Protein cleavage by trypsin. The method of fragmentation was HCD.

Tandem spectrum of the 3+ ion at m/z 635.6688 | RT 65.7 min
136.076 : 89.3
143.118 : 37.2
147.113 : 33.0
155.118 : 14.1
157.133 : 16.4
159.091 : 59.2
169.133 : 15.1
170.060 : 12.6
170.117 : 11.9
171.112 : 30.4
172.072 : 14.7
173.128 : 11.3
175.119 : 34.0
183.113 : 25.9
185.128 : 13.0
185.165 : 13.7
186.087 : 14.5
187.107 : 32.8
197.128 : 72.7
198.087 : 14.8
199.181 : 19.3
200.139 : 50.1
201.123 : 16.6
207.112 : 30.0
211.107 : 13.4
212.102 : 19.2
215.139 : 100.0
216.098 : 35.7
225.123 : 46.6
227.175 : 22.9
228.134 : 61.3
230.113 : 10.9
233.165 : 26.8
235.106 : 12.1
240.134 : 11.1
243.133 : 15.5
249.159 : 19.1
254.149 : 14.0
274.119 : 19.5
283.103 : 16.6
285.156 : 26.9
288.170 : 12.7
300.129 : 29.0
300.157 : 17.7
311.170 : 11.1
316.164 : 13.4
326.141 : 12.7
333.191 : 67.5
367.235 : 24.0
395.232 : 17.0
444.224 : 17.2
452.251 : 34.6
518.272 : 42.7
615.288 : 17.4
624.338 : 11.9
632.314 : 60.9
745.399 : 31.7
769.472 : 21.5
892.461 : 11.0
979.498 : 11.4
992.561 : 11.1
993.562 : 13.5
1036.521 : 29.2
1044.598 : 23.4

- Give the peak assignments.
  147.113 -> y1 +K, 333.191 -> y2 +W, 518.272 -> y4 +GQ, 632.314 -> y5 +N, 745.399 -> y6 +I, 892.461 -> y7 +F, 979.498 -> y8 +S, 1036.521 -> y9 +G, 243.133 -> b2 +EI, 300.157 -> b3 +G, 316.164 -> y2-NH3, 444.224 -> y3-NH3, 615.288 -> y5-NH3, 225.123 -> b2-H2O, 395.232 -> b4-H2O, 452.251 -> b5-H2O, 624.338 -> b7-H2O, 215.139 -> a2, 212.102 -> GAT-H2O internal, 228.134 -> GLG internal, 230.113 -> GAT internal, 285.156 -> NIG internal, 300.129 -> NGQ internal, 159.091 -> immonium W

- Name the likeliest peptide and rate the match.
  EIGLGATNIGSFINGQWK, probability 0.99